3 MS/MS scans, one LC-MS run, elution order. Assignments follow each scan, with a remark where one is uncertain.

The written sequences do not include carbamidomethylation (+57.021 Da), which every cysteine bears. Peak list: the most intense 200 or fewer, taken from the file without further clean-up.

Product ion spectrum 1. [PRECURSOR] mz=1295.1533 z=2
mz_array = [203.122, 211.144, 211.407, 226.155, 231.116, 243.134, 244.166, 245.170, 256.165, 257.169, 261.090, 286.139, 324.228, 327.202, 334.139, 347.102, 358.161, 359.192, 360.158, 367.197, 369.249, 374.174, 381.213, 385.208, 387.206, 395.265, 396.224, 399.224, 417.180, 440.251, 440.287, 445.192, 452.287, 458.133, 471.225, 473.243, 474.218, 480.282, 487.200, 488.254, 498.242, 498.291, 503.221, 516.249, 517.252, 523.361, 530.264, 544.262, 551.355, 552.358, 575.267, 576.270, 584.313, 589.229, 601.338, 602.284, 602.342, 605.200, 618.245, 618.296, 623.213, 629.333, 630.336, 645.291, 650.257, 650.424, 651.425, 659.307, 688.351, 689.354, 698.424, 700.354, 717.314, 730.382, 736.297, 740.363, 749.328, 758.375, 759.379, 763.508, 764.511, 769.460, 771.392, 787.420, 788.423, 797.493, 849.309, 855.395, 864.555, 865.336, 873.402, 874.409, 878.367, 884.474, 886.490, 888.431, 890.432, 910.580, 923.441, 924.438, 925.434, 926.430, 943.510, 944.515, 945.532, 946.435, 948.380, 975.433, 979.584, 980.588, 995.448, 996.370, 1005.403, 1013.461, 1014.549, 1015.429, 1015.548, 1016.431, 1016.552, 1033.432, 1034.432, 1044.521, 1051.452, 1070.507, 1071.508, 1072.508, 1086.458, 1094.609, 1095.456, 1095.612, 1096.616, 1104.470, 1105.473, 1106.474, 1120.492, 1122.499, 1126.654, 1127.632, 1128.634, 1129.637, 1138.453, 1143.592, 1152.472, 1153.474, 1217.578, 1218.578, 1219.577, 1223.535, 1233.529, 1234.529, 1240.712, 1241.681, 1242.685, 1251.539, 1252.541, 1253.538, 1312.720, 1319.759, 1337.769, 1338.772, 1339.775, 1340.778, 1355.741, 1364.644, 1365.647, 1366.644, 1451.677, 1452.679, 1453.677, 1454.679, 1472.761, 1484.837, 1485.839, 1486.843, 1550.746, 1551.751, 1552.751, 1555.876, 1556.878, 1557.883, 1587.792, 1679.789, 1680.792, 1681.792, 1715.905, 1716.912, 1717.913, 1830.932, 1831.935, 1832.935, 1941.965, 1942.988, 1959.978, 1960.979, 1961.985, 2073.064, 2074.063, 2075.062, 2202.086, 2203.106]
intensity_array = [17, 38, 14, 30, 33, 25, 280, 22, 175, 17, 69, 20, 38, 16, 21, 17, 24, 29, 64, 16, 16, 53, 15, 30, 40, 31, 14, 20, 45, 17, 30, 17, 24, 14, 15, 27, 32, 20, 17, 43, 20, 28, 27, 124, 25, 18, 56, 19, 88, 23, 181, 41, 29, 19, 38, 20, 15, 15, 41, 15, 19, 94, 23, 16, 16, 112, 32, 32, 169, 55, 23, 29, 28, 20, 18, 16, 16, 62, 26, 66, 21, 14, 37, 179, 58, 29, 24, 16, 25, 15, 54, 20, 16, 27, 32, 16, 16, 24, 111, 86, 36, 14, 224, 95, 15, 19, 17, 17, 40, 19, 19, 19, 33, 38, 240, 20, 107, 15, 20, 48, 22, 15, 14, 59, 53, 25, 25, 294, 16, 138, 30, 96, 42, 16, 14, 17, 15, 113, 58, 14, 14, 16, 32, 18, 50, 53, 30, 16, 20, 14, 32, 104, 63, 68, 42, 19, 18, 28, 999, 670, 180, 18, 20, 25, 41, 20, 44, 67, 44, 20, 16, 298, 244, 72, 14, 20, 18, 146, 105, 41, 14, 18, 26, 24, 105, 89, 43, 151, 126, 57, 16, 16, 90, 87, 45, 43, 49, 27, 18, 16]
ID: unknown
Several fragments fit a peptide of similar m/z: GVVMELEDCAFPLLAGVVITDDPK/2 at m/z 1294.65, with y2 244.166, b3 256.165, y3 359.192, b4 387.206, y4 474.218, b5 516.249, y5 575.267, b6 629.333, y6 688.351, b7 758.375, y7 787.420, b8 873.402, y8 886.490, y9 943.510, y10 1014.549, b9 1033.432, b10 1104.470, y11 1127.632, y12 1240.712, b11 1251.539, y13 1337.769, y14 1484.837, y15 1555.876, y16 1715.905, y17 1830.932, y18 1959.978, y19 2073.064, y20 2202.086

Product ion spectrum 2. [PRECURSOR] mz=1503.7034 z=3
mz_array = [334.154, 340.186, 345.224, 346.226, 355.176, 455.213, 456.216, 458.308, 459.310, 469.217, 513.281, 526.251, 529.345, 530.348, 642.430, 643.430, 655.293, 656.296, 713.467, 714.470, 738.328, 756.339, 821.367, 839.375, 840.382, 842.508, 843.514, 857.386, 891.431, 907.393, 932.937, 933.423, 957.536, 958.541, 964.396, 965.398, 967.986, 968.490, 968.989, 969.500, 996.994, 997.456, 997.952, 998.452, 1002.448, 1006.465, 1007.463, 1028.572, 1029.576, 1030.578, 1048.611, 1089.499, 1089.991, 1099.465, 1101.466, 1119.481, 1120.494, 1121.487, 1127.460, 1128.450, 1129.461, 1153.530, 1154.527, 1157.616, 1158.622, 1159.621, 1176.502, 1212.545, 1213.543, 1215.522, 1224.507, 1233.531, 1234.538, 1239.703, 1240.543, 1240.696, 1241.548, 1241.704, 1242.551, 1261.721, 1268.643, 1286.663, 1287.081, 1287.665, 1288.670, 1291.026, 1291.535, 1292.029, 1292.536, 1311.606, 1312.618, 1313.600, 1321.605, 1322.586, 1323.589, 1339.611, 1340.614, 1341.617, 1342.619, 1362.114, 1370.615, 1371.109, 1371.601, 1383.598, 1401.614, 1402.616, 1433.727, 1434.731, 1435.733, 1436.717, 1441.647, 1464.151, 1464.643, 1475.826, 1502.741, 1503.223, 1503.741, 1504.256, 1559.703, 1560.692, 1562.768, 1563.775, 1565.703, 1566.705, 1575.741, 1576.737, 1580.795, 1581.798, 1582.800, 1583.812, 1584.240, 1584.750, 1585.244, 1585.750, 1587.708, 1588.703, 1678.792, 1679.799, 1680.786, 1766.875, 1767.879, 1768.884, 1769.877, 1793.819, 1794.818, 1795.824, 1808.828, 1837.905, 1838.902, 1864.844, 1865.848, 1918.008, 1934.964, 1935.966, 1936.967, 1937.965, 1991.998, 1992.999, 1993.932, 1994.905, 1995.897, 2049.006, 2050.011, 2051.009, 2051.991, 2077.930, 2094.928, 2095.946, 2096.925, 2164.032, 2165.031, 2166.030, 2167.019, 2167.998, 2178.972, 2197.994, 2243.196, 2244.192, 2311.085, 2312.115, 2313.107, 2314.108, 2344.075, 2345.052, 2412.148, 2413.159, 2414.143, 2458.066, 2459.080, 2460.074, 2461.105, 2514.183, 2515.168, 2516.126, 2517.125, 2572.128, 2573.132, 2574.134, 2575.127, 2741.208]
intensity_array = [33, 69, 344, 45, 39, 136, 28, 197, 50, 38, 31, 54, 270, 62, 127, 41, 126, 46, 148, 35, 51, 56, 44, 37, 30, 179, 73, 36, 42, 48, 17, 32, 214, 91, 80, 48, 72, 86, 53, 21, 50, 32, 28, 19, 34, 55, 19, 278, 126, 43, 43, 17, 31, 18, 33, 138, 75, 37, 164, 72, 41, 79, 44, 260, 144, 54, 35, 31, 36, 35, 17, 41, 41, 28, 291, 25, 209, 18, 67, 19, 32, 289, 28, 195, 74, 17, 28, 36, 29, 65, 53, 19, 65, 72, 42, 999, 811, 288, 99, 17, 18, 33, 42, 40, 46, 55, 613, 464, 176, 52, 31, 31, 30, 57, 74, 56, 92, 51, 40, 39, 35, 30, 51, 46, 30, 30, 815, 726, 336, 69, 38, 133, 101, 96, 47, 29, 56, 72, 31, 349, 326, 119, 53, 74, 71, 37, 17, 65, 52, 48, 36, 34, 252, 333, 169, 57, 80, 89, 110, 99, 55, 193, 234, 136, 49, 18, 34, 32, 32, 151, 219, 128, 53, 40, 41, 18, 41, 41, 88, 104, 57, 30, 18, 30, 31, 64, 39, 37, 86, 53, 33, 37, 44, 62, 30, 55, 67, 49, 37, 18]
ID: unassigned

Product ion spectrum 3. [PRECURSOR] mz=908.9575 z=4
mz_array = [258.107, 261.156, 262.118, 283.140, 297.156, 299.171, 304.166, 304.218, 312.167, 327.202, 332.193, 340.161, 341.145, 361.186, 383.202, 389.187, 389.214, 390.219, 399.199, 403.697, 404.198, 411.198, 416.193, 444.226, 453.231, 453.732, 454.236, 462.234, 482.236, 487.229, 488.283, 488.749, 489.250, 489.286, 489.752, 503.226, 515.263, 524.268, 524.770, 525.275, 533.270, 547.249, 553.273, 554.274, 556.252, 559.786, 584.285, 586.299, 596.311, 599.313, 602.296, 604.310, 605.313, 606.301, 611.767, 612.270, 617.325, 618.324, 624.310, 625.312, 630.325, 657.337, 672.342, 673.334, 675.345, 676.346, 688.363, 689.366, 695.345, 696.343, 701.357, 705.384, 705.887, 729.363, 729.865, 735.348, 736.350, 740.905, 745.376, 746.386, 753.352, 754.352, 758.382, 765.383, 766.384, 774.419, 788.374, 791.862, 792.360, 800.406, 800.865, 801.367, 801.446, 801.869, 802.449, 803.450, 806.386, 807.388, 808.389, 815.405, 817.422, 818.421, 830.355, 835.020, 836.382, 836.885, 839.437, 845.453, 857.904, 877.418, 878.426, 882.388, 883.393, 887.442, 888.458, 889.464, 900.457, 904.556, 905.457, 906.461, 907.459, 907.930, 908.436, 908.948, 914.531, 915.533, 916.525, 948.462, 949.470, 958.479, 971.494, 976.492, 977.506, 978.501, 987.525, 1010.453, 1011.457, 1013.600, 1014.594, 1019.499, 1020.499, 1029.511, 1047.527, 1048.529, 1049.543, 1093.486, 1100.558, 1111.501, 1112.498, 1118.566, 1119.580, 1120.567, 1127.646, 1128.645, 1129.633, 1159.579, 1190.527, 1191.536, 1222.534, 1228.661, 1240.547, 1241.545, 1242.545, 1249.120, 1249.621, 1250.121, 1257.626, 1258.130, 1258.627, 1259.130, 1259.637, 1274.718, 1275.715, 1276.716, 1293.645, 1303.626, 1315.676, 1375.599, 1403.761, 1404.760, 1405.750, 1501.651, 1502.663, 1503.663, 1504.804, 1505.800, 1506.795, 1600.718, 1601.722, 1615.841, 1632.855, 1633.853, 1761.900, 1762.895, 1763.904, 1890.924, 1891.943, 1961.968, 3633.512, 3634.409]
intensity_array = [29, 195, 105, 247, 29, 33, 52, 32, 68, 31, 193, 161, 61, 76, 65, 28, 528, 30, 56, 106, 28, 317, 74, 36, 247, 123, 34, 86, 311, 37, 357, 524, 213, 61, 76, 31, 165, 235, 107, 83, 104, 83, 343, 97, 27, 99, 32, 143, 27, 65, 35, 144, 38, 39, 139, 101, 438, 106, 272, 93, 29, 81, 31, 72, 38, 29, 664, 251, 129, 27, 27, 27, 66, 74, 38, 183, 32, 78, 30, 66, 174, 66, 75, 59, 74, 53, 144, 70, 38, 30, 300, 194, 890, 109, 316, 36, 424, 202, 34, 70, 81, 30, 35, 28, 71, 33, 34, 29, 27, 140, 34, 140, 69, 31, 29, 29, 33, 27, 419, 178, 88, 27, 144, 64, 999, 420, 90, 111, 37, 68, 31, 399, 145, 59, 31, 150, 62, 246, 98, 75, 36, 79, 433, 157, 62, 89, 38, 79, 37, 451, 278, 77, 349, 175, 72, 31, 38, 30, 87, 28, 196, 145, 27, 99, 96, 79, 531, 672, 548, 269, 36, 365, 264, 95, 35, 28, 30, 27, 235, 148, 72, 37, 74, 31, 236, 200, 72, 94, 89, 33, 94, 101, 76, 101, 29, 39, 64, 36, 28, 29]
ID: no confident match

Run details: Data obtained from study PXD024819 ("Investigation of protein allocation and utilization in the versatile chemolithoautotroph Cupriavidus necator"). Sample origin: Cupriavidus necator H16. Enzyme: trypsin. Mass spectrometer: Q Exactive HF. Fragmentation method: HCD.